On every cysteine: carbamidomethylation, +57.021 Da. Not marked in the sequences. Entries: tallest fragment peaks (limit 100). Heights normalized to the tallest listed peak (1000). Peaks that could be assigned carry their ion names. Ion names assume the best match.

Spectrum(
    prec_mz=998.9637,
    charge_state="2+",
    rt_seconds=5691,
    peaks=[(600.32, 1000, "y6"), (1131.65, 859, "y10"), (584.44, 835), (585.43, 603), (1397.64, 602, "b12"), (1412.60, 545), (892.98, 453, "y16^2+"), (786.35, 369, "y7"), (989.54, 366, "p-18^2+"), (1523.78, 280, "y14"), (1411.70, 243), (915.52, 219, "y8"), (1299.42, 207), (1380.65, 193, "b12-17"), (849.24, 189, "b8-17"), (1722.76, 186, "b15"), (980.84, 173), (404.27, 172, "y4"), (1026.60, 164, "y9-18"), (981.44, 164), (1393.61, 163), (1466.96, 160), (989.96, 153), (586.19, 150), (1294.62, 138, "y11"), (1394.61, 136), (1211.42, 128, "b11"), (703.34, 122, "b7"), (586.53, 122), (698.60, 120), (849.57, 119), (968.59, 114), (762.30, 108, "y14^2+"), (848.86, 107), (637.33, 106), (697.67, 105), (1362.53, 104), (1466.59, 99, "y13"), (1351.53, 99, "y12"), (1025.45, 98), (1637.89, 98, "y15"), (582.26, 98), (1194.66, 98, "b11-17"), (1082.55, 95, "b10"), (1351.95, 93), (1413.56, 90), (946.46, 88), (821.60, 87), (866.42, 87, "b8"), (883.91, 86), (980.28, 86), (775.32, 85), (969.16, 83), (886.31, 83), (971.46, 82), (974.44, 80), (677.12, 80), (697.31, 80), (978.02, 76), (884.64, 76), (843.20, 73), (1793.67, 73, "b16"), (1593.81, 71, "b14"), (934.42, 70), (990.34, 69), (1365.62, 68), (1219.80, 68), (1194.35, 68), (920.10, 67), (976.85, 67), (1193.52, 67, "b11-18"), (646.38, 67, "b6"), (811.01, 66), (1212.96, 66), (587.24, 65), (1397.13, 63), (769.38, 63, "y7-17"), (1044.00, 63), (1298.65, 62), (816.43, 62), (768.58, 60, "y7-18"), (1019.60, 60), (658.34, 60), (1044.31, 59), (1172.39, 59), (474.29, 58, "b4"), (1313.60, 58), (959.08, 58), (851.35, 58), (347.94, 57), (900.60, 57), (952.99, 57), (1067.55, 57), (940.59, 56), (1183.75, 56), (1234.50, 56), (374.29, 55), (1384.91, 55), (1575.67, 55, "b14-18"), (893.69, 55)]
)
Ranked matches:
1. VIFNGN(deam)GYSEEWPVEAGK, confident, 98%
Modifications: deamidation on N6
Formula: C91H129N21O30
Precursor mass error: -4.3 ppm
Cleavages seen: 13 of 17
Taxon: Prymnesium parvum
Precursor neutral mass: 1995.913 Da

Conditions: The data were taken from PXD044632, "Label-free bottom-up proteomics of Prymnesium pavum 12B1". Source organism: Prymnesium parvum. Sample conditions: strain: 12B1; material: lyophilized cell pellet; extract: tryptic peptides (urea/SDS lysate). Digestion protease: trypsin. Data were collected with CID fragmentation on Orbitrap Fusion. Fragment m/z values are accurate only to about 0.5.